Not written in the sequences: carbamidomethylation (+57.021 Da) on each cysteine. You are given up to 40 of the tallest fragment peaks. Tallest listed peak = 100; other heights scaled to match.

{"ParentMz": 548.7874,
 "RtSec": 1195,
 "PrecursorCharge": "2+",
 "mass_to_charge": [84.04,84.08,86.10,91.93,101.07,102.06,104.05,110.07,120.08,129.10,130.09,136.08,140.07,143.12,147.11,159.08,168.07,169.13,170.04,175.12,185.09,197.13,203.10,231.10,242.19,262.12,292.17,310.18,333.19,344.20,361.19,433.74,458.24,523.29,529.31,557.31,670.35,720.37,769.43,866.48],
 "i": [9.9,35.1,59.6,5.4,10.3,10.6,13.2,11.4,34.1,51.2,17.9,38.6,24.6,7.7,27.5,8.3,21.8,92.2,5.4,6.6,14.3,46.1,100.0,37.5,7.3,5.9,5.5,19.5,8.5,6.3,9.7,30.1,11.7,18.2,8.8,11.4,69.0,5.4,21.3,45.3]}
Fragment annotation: 147.11 [y1], 310.18 [y2], 523.29 [y5], 670.35 [y6], 769.43 [y7], 866.48 [y8], 433.74 [y8^2], 231.10 [b2], 129.10 [y1-H2O], 130.09 [y1-NH3], 292.17 [y2-H2O], 203.10 [a2], 169.13 [internal PV-CO], 197.13 [internal PV], 262.12 [internal FGG], 344.20 [internal PVF], 361.19 [internal VFGG], 458.24 [internal PVFGG], 557.31 [internal PVFGGV], 84.04 [E-H2O immonium], 84.08 [K-NH3 immonium], 102.06 [E immonium], 120.08 [F immonium], 136.08 [Y immonium]
First choice: TEPVFGGVYK
Conf.: firm
Modified residues: none
Chemical formula: C52H77N11O15
Precursor error: +0.2 ppm
Intensity explained: 78%
Bond coverage: 6 of 9
Protein's organism: Acetivibrio thermocellus
Residues whose order the peaks leave open: T1-E2, G6-V8

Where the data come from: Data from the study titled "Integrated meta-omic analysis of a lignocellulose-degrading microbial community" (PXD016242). Conditions of this sample: organism: SEM1b microbial consortium (Ruminiclostridium thermocellum, Coprothermobacter proteolyticus, Methanothermobacter thermautotrophicus and others); material: cells from culture; medium: spruce cellulose medium; time: 13 h. Protein cleavage by trypsin. Instrument = Q Exactive; fragmentation = HCD.